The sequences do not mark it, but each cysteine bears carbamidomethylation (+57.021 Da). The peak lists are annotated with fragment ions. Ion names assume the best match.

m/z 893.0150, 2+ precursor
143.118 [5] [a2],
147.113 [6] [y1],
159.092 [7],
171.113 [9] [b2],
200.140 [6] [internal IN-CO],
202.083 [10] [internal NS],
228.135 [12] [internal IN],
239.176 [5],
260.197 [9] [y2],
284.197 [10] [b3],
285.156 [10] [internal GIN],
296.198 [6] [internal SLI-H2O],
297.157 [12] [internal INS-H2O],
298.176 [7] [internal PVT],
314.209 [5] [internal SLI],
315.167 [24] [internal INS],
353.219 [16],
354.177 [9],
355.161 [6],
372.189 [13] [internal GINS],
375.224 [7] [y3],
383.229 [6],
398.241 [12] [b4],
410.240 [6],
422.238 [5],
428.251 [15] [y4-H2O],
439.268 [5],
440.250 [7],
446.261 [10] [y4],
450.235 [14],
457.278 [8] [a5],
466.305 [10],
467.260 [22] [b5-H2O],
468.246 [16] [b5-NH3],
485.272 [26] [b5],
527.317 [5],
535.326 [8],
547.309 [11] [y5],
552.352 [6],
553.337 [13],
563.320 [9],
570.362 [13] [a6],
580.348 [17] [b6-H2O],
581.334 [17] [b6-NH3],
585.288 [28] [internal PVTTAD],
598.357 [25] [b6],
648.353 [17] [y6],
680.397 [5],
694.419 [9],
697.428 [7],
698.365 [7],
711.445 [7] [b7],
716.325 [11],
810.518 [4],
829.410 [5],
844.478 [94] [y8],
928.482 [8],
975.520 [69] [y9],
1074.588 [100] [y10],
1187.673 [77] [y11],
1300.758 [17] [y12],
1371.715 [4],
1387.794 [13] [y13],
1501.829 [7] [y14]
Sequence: LGINSLIVMPVTTADIK [near certain, 99%]
Modified residues: none; Molecular formula: C80H141N19O24S; Theoretical neutral mass: 1784.0118 Da; Precursor error: +2.1 ppm; Matched intensity: 80%; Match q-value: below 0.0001; Protein match: L-threonine dehydratase (ilvA, A0A6L9JRY6); Residues: 101-117

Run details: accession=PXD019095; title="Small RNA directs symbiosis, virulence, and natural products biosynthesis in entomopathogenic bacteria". The sample material stems from Photorhabdus laumondii. Enzymatic digestion was performed using trypsin. Instrument for these spectra: Q Exactive.